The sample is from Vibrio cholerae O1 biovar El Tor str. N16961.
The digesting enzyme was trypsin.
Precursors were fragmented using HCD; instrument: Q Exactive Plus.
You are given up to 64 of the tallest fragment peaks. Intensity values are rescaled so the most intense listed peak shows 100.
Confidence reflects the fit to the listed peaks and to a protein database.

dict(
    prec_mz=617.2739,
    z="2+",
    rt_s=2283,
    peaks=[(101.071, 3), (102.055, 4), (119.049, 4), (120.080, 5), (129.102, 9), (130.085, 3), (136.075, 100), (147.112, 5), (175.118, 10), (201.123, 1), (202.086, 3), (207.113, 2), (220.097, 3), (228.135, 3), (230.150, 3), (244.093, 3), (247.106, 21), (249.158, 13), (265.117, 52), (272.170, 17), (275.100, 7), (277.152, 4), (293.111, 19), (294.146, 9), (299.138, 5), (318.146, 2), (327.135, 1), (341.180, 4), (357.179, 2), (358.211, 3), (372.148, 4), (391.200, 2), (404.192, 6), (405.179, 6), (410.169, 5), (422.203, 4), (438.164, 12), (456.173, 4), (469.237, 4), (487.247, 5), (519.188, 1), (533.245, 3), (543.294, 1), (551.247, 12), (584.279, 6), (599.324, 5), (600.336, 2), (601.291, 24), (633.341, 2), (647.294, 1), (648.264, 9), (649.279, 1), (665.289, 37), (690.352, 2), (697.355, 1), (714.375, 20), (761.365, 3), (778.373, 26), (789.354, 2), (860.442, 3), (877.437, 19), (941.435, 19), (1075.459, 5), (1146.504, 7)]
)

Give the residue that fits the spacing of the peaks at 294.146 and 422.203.
The residue matching the gap of 128.057 is glutamine (Q), residue mass 128.059.

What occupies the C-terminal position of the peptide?
K = lysine.

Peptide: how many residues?
9 residues.

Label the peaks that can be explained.
y1+ at 147.112, y2+ at 294.146, y3+ at 422.203, y4+ at 551.247, y5+ at 665.289, y6+ at 778.373, y7+ at 941.435, b2+ at 293.111, b3+ at 456.173, y1-H2O+ at 129.102, y1-NH3+ at 130.085, y2-CH4SO+ at 230.150, y3-H2O+ at 404.192, y3-NH3+ at 405.179, y4-CH4SO+ at 487.247, y5-CH4SO+ at 601.291, y5-NH3+ at 648.264, y6-CH4SO+ at 714.375, y7-CH4SO+ at 877.437, b2-H2O+ at 275.100, b3-H2O+ at 438.164, a1+ at 102.055, a2+ at 265.117, int(LN) at 228.135, int(NE) at 244.093, int(YL-CO) at 249.158, int(YL) at 277.152, int(YY-CO) at 299.138, int(YY) at 327.135, int(NEQ) at 372.148, int(NEQM(+15.99)) at 519.188, Q immonium at 101.071, Y immonium at 136.075

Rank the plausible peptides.
EYYLNEQM(+15.99)K
Estimated confidence: 99%
Close rivals: none in contention

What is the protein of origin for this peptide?
Lon protease (lon, Q9KQS8), residues 226 to 234.

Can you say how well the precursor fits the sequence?
The theoretical m/z is 617.2764, which gives an error of -4.1 ppm.

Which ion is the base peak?
What appears at m/z 136.075 is Y immonium, namely the immonium ion of tyrosine.

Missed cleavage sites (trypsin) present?
Zero missed sites.